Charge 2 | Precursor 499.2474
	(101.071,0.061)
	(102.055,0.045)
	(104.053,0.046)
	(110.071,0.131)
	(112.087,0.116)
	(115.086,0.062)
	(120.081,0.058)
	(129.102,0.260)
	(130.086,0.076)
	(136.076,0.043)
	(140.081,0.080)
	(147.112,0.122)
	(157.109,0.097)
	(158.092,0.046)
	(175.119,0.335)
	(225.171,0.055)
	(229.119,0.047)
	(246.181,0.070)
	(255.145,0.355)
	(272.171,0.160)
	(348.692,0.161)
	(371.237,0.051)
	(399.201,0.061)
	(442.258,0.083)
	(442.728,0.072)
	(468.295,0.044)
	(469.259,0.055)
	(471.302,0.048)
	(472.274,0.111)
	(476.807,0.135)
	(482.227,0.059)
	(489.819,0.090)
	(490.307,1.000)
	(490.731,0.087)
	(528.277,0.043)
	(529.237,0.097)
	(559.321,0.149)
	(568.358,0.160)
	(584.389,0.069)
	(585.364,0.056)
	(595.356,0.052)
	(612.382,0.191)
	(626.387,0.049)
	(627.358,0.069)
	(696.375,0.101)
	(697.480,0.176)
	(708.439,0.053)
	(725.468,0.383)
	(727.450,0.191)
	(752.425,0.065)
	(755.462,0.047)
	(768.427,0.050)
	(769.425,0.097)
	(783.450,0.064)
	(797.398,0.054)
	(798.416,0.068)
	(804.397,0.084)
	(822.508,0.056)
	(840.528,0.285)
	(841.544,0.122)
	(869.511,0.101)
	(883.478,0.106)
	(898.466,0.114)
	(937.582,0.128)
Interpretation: RQEDFFR
P(correct): 0.85
Calculated monoisotopic mass: 996.4777 Da
Precursor error: +2.5 ppm
Bond coverage: 2 of 6
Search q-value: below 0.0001
From protein: RNA polymerase, sigma 54 subunit, RpoN (Amuc_0021, B2UL79)
Protein positions: 331-337
Species: Akkermansia muciniphila
Precursor neutral mass: 996.480 Da
Stretches of unproven order: R1-D4
What each peak is: 101.071: imm. Q | 102.055: imm. E | 112.087: imm. R-NH3 | 120.081: imm. F | 157.109: y1-H2O | 158.092: y1-NH3 | 175.119: y1 | 469.259: y3 | 490.731: precursor-NH3^2 | 529.237: b4
Likely co-fragmented peptide: RLTQIIPR [z=2] - 272.171: y2 | 371.237: b3 | 612.382: b5 | 725.468: b6 | 727.450: y6 | 840.528: y7

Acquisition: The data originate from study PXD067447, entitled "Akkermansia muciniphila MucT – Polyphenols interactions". The specimen is from Akkermansia muciniphila ATCC BAA-835. Experimental condition: strain: MucT (ATCC BAA-835); material: cells; medium: basal medium; treatment: vehicle control; time: 12 h. Digestion of the proteins employed trypsin. Instrument used: Orbitrap Exploris 480. Fragmentation used: HCD.